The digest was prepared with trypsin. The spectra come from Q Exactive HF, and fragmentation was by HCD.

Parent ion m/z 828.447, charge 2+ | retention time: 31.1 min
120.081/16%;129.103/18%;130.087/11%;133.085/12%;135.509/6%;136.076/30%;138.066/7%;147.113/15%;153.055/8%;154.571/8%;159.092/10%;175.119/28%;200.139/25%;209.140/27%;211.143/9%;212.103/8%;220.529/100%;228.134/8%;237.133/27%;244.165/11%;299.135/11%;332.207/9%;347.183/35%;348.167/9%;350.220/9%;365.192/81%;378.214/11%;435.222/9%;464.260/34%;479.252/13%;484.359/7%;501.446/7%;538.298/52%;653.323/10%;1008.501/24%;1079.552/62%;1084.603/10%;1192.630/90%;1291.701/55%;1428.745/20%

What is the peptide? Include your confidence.
NIHVIANQLDSYLR
ID confidence: secure
Other contenders: none in contention

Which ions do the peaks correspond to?
imm Y 136.076 | y1 175.119 | a2 200.139 | internal-HV-CO 209.140 | b2 228.134 | internal-HV 237.133 | b3-H2O 347.183 | b3-NH3 348.167 | internal-IHV 350.220 | b3 365.192 | b4 464.260 | y4 538.298 | y5 653.323 | y8 1008.501 | y9 1079.552 | y10 1192.630 | y11 1291.701 | y12 1428.745